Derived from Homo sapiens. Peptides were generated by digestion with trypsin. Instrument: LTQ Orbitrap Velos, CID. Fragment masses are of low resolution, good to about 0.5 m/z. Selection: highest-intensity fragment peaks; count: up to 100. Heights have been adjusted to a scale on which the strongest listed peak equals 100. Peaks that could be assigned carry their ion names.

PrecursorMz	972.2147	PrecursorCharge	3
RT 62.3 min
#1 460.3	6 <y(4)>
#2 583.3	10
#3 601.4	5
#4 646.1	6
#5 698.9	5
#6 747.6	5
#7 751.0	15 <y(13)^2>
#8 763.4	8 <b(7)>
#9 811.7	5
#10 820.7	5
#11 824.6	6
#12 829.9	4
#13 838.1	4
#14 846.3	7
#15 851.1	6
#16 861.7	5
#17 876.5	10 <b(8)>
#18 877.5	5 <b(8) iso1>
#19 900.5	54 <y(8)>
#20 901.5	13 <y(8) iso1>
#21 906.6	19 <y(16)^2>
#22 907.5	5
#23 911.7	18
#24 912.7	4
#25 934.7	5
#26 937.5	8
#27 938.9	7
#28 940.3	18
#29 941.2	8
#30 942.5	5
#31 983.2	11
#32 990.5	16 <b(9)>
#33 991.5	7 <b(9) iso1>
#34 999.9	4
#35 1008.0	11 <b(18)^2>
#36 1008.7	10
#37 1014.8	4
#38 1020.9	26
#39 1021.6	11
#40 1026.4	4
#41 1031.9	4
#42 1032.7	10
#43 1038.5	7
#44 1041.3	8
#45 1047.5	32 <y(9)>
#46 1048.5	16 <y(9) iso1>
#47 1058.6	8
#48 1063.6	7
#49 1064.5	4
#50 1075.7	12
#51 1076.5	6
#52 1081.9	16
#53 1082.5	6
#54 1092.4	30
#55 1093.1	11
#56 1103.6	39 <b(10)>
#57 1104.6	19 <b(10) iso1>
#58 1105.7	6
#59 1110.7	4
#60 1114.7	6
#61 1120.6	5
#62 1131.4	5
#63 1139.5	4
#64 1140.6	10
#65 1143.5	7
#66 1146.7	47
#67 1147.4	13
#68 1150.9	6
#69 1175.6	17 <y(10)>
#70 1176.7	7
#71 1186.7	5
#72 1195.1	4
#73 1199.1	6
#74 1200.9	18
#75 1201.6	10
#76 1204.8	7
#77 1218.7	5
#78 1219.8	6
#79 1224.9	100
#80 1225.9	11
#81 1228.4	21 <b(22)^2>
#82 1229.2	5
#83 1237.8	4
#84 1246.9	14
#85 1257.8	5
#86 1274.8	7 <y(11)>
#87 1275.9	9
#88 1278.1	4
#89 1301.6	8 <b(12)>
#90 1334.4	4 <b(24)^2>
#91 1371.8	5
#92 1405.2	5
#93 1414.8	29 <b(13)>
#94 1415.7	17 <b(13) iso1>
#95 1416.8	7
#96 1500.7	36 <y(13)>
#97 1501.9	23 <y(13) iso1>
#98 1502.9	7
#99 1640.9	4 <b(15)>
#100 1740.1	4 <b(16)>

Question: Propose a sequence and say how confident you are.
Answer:
1. LRTSSFALNLPTLPEVKFPEVDVLTK - 99%

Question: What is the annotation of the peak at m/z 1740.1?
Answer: Assignment for m/z 1740.1: b(16), i.e. the first 16 residues (LRTSSFALNLPTLPEV), charge 1+.

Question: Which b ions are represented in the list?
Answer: b7, b8, b9, b10, b12, b13, b15, b16, b18, b22 and b24.

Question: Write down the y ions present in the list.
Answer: y4, y8, y9, y10, y11, y13 and y16.

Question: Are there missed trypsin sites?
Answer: The sequence shows 2: after R2 and K17.